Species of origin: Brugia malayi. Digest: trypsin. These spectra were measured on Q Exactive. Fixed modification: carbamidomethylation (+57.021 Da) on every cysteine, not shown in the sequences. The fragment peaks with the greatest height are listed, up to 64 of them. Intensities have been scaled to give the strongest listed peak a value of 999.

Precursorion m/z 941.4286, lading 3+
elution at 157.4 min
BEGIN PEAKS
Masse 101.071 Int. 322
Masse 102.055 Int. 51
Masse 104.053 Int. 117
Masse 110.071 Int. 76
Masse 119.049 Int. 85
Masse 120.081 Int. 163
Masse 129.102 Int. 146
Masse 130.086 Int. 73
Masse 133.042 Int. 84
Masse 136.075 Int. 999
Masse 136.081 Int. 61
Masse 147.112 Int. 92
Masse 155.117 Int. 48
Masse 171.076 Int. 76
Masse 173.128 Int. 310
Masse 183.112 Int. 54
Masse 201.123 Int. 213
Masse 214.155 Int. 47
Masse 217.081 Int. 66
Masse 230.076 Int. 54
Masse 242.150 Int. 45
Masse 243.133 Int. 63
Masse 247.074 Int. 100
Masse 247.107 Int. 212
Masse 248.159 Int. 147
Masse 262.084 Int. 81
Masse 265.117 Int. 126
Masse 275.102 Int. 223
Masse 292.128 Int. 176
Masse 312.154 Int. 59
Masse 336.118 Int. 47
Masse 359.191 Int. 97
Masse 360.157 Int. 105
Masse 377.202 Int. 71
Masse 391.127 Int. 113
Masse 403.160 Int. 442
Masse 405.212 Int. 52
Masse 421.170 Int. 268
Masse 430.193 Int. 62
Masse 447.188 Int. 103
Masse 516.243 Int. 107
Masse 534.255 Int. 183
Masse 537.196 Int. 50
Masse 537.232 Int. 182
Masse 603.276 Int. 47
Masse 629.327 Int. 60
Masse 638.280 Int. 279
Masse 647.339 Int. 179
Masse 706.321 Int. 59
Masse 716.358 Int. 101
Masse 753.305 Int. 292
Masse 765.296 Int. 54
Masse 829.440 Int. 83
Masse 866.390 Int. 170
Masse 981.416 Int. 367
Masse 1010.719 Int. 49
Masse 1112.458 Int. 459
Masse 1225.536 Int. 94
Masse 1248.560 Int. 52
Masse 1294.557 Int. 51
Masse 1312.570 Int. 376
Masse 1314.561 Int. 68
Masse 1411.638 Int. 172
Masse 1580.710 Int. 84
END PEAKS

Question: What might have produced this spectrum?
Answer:
1. EYQLLSINDDGYVSLMDLDTCETK, probability 0.99

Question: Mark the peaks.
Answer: 101.071 [immonium Q]; 102.055 [a1]; 104.053 [immonium M]; 129.102 [y1-H2O]; 130.086 [y1-NH3]; 133.042 [immonium C(cam)]; 136.075 [immonium Y]; 147.112 [y1]; 173.128 [int LS-CO]; 183.112 [int LS-H2O]; 201.123 [int LS]; 214.155 [int QL-CO]; 217.081 [int DT]; 230.076 [int ND]; 242.150 [int QL]; 247.074 [int MD]; 248.159 [y2]; 262.084 [int TC]; 265.117 [a2]; 275.102 [b2-H2O]; 292.128 [int YQ]; 336.118 [int DGY]; 359.191 [y3-H2O]; 360.157 [int LMD]; 377.202 [y3]; 391.127 [int TCE]; 403.160 [b3-H2O]; 405.212 [int YQL]; 421.170 [b3]; 430.193 [int SIND]; 447.188 [int SLMD]; 516.243 [b4-H2O]; 534.255 [b4]; 537.232 [y4]; 629.327 [b5-H2O]; 638.280 [y5]; 647.339 [b5]; 706.321 [y12(2+)]; 716.358 [b6-H2O]; 753.305 [y6]; 829.440 [b7-H2O]; 866.390 [y7]; 981.416 [y8]; 1112.458 [y9]; 1225.536 [y10]; 1248.560 [b11]; 1294.557 [y11-H2O]; 1312.570 [y11]; 1411.638 [b12]; 1580.710 [b14-NH3]

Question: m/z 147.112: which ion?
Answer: m/z 147.112: y1, the last residue (K), charge 1+.